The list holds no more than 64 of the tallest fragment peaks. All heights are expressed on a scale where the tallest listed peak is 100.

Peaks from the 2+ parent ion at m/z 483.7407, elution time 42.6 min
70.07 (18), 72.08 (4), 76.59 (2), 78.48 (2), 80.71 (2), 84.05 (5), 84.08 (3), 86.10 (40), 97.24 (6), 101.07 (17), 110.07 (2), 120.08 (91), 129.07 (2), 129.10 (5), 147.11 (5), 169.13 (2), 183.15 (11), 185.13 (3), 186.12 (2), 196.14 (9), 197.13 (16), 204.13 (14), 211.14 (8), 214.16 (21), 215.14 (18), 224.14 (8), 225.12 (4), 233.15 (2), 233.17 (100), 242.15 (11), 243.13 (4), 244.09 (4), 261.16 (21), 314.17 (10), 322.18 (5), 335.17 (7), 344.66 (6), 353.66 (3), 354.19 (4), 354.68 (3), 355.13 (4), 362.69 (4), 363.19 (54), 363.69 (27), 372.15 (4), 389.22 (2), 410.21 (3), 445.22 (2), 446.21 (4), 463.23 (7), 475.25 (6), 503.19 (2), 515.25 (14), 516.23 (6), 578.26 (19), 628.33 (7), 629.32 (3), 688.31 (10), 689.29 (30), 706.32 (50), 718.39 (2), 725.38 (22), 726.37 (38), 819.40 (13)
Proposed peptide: FLQDQMGK (99%)
Modifications: none | Formula: C42H67N11O13S | Matched intensity: 60% | Observed mass: 965.467 Da | Order not shown by the fragments: none
Assignments: y1 147.11 | y2 204.13 | y3 335.17 | y4 463.23 | y5 578.26 | y6 706.32 | y6++ 353.66 | y7 819.40 | y7++ 410.21 | b2 261.16 | b3 389.22 | y1-H2O 129.10 | y2-H2O 186.12 | y4-H2O 445.22 | y4-NH3 446.21 | y6-H2O 688.31 | y6-NH3 689.29 | y6-H2O++ 344.66 | a2 233.17 | LQ-CO internal 214.16 | LQ internal 242.15 | QD internal 244.09 | QDQ internal 372.15 | QDQM internal 503.19 | immonium Q-NH3 84.05 | immonium K-NH3 84.08 | immonium L/I 86.10 | immonium Q 101.07 | immonium F 120.08

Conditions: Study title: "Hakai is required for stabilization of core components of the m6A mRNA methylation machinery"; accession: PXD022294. The sample is from Drosophila melanogaster. Conditions of this sample: strain: S2R+; material: cells; silac mix: Hakai knockdown (heavy) vs lacZ control knockdown (light), forward. Digest: trypsin. The mass spectrometer used was Q Exactive Plus, with HCD as the fragmentation method.